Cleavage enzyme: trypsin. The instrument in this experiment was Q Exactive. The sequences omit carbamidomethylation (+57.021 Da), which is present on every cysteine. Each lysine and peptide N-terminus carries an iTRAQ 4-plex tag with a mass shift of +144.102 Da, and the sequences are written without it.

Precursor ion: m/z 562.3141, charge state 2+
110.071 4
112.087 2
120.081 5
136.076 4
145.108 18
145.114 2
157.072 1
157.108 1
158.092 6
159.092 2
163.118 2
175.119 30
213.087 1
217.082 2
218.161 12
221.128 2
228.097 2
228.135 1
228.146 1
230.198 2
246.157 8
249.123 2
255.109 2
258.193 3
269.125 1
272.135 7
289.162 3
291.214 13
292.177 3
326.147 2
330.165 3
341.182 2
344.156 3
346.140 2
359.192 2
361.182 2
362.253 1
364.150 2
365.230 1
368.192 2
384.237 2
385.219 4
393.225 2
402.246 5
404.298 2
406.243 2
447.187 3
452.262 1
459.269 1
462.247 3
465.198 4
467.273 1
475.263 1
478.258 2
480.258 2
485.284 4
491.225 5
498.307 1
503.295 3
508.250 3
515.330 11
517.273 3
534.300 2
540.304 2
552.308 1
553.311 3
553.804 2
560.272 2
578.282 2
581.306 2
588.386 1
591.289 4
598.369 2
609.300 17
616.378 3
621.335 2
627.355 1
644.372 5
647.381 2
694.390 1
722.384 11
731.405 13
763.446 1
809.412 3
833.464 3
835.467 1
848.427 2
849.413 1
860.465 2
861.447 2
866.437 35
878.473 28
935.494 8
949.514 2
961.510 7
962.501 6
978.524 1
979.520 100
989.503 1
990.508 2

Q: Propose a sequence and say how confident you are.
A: TFSEILNR (very strong)

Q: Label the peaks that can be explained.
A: 175.119 -> y1, 878.473 -> y7, 145.108 -> whole tag, 609.300 -> b4, 731.405 -> y6, 218.161 -> a1, 515.330 -> y4, 722.384 -> b5, 246.157 -> b1, 272.135 -> y2-17, 158.092 -> y1-17, 402.246 -> y3, 120.081 -> F immonium, 644.372 -> y5, 385.219 -> y3-17, 591.289 -> b4-18, 330.165 -> internal SEI, 462.247 -> b3-18, 553.311 -> p-18^2+, 289.162 -> y2, 364.150 -> internal FSE, 393.225 -> b2, 581.306 -> a4, 553.804 -> p-17^2+, 112.087 -> R-17 immonium, 346.140 -> internal FSE-18, 861.447 -> y7-17, 384.237 -> y3-18, 949.514 -> b7, 480.258 -> b3, 860.465 -> y7-18, 498.307 -> y4-17, 452.262 -> a3, 694.390 -> a5, 157.108 -> y1-18, 835.467 -> b6, 365.230 -> a2

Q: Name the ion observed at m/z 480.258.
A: m/z 480.258 = b3; the first 3 residues (TFS), charge 1+.